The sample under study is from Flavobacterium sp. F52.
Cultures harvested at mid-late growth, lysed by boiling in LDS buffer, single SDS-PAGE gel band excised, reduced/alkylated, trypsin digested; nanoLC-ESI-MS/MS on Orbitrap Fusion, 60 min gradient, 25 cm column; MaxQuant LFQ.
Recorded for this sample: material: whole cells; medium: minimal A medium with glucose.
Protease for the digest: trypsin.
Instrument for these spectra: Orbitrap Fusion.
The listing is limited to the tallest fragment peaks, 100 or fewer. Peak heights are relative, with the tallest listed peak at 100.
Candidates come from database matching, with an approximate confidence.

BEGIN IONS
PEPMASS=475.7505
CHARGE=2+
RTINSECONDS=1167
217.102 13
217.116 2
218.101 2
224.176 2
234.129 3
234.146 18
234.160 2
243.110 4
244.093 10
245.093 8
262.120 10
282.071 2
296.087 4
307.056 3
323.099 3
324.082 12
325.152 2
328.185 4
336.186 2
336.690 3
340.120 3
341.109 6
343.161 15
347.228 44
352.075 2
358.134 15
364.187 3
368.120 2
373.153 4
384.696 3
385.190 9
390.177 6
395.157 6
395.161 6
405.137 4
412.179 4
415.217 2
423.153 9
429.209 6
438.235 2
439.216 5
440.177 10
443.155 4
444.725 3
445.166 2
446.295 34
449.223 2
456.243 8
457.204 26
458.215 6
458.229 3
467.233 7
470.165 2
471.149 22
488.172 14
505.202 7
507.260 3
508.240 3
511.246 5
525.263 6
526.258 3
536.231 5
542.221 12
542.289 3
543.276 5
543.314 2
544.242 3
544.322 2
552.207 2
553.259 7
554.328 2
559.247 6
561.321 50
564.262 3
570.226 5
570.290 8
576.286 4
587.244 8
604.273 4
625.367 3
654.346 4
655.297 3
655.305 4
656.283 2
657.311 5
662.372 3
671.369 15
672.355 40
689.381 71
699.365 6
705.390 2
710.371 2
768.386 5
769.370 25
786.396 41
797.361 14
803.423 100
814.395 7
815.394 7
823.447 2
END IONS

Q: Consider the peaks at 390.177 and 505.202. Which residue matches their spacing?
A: A residue mass of 115.027, that of aspartate (D), matches the observed gap of 115.025.

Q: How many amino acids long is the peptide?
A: Residue count: 8.

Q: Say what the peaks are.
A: 217.116 -> y2-NH3, 234.146 -> y2, 243.110 -> int NQ, 244.093 -> int QD, 245.093 -> b2-NH3, 262.120 -> b2, 328.185 -> int DVL, 336.186 -> y6-H2O^2, 343.161 -> int QDV, 347.228 -> y3, 358.134 -> int NQD, 373.153 -> b3-NH3, 390.177 -> b3, 415.217 -> int DVLS, 446.295 -> y4, 456.243 -> int QDVL, 457.204 -> int NQDV, 467.233 -> p-NH3^2, 488.172 -> b4-NH3, 505.202 -> b4, 543.314 -> y5-H2O, 561.321 -> y5, 587.244 -> b5-NH3, 604.273 -> b5, 671.369 -> y6-H2O, 672.355 -> y6-NH3, 689.381 -> y6, 786.396 -> y7-NH3, 803.423 -> y7

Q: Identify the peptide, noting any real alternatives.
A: FNQDVLSK (very strong)

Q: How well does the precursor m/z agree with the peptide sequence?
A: We calculate m/z 475.7507, so the error is -0.5 ppm.